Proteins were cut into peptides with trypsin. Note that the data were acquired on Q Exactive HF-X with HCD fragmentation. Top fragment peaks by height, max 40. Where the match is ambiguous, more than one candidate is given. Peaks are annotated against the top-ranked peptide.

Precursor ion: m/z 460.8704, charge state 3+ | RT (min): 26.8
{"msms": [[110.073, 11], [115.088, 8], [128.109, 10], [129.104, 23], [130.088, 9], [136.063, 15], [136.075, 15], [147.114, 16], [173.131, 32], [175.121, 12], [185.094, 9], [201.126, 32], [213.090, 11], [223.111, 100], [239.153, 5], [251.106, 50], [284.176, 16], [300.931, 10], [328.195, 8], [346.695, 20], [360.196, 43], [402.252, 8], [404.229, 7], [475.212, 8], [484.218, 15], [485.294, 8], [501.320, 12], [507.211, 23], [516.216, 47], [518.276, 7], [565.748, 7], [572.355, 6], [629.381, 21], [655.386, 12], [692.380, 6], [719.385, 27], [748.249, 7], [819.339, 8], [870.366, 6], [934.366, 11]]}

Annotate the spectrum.
y1+ +K 147.114 | y2+ +H 284.176 | y7+ 819.339 | y8+ +D 934.366 | y9++ +P 516.216 | y10++ +V 565.748 | b2+ +SY 251.106 | y1-H2O+ 129.104 | y1-NH3+ 130.088 | y8-CH4SO+ 870.366 | y9-CH4SO++ 484.218 | y9-H2O++ 507.211 | a2+ 223.111 | internal PD-CO 185.094 | internal PD 213.090 | internal YVP 360.196 | Imm-H 110.073 | Imm-Y 136.075

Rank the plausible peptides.
SYVPDGM(+15.99)SEDHK (0.99)

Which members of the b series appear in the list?
b2.

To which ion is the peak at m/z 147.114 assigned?
At m/z 147.114: y1+, corresponding to the last residue (K), charge 1+.

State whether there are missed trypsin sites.
Zero.

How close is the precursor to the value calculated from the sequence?
theoretical_mz=460.8627; error=+16.7 ppm.